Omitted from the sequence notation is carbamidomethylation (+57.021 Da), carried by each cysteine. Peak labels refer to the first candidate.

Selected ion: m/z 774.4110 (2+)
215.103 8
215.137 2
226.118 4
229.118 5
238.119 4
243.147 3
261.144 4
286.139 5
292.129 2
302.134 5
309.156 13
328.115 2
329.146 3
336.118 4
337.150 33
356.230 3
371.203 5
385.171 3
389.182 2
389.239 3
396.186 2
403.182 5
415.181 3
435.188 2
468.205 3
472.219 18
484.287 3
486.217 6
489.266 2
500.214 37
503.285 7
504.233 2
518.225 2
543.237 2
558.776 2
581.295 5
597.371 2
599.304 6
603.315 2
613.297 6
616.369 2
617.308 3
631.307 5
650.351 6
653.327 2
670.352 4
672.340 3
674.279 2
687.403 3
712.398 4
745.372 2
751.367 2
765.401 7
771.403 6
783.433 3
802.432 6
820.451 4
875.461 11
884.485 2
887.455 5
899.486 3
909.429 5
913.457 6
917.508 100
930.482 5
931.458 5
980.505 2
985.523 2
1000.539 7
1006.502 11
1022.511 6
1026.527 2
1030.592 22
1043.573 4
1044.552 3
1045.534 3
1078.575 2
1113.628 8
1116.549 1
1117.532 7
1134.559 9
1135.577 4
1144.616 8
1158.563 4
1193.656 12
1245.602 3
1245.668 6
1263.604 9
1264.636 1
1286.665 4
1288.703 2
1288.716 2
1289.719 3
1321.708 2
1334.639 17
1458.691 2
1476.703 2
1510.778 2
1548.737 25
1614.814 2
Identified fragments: 503.285 -> y4, 650.351 -> y5, 820.451 -> y7, 917.508 -> y8, 1030.592 -> y9, 1193.656 -> y10, 1321.708 -> y12, 518.225 -> b5, 631.307 -> b6, 1045.534 -> b10, 356.230 -> y3-H2O, 337.150 -> b4-H2O, 500.214 -> b5-H2O, 613.297 -> b6-H2O, 603.315 -> a6, 765.401 -> precursor-H2O^2, 226.118 -> internal PGA, 292.129 -> internal GAY, 389.182 -> internal PGAY
Match: EPGAYLPGIFEQVK
ID confidence: confident
Elemental formula: C73H110N16O21; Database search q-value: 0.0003; Order not shown by the fragments: E1-P2, G3-A4, G8-I9, E11-K14

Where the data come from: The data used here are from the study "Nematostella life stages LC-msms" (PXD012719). The analysed material came from Nematostella vectensis. The protease here was trypsin. Measurements were performed with Q Exactive as the instrument. Fragments with a clear isotope pattern were recalculated as singly charged ions.